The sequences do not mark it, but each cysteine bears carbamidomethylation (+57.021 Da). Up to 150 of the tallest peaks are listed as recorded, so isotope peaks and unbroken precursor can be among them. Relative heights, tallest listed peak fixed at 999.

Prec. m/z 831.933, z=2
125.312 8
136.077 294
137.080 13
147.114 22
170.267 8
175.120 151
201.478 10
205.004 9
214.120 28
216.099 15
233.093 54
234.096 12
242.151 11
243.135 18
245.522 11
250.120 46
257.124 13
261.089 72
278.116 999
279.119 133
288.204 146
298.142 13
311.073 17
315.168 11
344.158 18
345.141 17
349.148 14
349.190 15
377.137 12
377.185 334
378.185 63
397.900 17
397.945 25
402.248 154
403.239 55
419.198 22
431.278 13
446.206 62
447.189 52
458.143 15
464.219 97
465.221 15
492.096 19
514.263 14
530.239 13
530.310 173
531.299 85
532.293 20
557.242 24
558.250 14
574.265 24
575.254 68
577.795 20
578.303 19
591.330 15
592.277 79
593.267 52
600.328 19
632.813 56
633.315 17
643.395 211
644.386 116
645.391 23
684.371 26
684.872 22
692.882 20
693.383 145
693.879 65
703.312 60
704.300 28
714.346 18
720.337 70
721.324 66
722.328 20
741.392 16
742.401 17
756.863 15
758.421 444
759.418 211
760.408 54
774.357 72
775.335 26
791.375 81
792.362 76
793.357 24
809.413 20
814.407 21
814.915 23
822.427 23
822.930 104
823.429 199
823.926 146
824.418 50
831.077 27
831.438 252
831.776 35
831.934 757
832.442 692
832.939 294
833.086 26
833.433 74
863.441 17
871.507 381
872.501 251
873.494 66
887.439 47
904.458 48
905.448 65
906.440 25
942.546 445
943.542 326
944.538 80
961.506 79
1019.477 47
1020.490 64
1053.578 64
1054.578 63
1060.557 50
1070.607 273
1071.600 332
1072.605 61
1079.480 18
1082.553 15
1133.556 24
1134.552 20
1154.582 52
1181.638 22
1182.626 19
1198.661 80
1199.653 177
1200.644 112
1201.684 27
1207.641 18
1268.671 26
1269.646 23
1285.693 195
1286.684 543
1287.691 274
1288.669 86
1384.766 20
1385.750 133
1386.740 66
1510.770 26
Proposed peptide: YNVSQQ[Deamidated]ALDLQNLR (prob. 0.65); YNVSQ[Deamidated]QALDLQNLR (prob. 0.35)
The doubt is over which residue is modified.
Labelled peaks (top candidate): imm. Y 136.077, imm. Y M+1 137.080, y1 175.120, NV internal 214.120, SQ internal 216.099, LQ internal 242.151, a2 250.120, b2-NH3 261.089, b2 278.116, b2 M+1 279.119, y2 288.204, VSQ internal 315.168, SQQ[Deamidated] internal 345.141, a3 349.190, b3 377.185, b3 M+1 378.185, y3 402.248, b4-H2O 446.206, b4-NH3 447.189, b4 464.219, b4 M+1 465.221, y4 530.310, b5-H2O 574.265, b5-NH3 575.254, y10-H2O^2 591.330, b5 592.277, y10^2 600.328, y5 643.395, y12-H2O^2 684.371, y12-H2O^2 M+1 684.872, y12^2 693.383, y12^2 M+1 693.879, b6-H2O 703.312, b6-NH3 704.300, b6 721.324, b6 M+1 722.328, y6-NH3 741.392, y6 758.421, y6 M+1 759.418, b7-H2O 774.357, b7-NH3 775.335, b7 792.362, prec-H2O^2 822.930, prec-NH3^2 823.429, prec-NH3^2 M+1 823.926, prec^2 831.934, prec^2 M+1 832.442, prec^2 M+2 832.939, prec^2 M+3 833.433, y7 871.507, b8-H2O 887.439, b8 905.448, y8 942.546, y8 M+1 943.542, y8 M+2 944.538, y9-H2O 1053.578, y9-H2O M+1 1054.578, y9 1071.600, y9 M+1 1072.605, b10 1133.556, b10 M+1 1134.552, y10-H2O 1181.638, y10-NH3 1182.626, y10 1199.653, y11-H2O 1268.671, y11-NH3 1269.646, y11 1286.684, y11 M+1 1287.691, y12 1385.750

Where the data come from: Sample organism: Homo sapiens. The digesting enzyme was trypsin. How were the ions fragmented? By HCD.